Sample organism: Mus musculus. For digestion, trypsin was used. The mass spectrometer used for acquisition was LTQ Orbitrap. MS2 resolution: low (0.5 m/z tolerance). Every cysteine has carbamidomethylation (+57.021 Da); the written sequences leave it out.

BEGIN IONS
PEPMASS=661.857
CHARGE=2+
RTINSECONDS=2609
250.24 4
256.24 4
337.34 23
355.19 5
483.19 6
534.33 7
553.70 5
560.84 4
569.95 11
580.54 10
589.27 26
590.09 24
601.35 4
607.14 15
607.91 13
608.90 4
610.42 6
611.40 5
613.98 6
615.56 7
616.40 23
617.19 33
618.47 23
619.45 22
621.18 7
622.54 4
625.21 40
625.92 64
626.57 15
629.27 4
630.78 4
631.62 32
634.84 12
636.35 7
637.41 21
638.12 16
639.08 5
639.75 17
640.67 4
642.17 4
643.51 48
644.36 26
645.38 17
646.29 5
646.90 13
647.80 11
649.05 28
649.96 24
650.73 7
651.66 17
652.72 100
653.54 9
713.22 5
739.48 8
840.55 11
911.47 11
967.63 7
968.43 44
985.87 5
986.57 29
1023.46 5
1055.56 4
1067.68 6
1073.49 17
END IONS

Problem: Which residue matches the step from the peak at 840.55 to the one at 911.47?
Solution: Measured gap 70.92 versus residue mass 71.04: a match to alanine (A).

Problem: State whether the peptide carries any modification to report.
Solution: Modified: yes (a heavy SILAC label on K13).

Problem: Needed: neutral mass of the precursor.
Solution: 1321.699 Da, calculated as (m/z − 1.00728) × 2.

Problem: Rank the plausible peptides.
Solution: ALAVGATECISPK(+6) (confidence 99%)

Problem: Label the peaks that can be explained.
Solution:
ion	m/z
precursor-H2O++	652.72
y9	968.43
b10	986.57
y3 or b4-H2O	337.34
b11	1073.49
y12++	626.57
y8	911.47
y11++	569.95
y7	840.55
y6	739.48
y10++	534.33
b6	483.19
y5	610.42
y10	1067.68
b4	355.19
b8	713.22
b3	256.24
y2	250.24
b11-H2O	1055.56

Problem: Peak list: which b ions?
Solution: b3, b4, b6, b8, b10 and b11.

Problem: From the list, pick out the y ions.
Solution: y2, y5, y6, y7, y8, y9, y10, y11 and y12.

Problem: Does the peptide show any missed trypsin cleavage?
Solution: No.

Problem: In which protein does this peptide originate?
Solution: All-trans-retinol dehydrogenase [NAD(+)] ADH7 (Adh7, Q64437), residues 232 to 244.